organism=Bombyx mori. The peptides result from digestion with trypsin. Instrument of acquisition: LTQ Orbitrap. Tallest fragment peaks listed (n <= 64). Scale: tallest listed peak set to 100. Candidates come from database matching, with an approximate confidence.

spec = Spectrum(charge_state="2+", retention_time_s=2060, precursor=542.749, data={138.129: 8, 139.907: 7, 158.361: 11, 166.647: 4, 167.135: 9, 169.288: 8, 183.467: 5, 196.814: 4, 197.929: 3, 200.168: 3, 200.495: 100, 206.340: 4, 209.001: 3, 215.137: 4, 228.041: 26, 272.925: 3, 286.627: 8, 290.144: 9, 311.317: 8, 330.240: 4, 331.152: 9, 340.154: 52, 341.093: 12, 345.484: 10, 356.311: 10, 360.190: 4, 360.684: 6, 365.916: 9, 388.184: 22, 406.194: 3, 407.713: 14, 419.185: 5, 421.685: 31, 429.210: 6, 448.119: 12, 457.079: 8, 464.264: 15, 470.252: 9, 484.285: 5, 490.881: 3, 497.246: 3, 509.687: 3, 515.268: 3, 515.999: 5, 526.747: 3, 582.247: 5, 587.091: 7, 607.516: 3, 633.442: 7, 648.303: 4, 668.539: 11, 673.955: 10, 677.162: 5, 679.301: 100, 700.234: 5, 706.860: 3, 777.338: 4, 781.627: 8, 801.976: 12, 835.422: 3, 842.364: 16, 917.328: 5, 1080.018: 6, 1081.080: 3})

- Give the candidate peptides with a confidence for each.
  1) EIYPYQ[Deamidated]DR [99%]

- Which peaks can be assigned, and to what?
  215.137 -> a2 | 290.144 -> y2 | 340.154 -> y5(2+) | 388.184 -> b3-H2O | 406.194 -> b3 | 419.185 -> y3 | 421.685 -> y6(2+) | 582.247 -> y4 | 648.303 -> b5-H2O | 679.301 -> y5 | 777.338 -> b6-H2O | 842.364 -> y6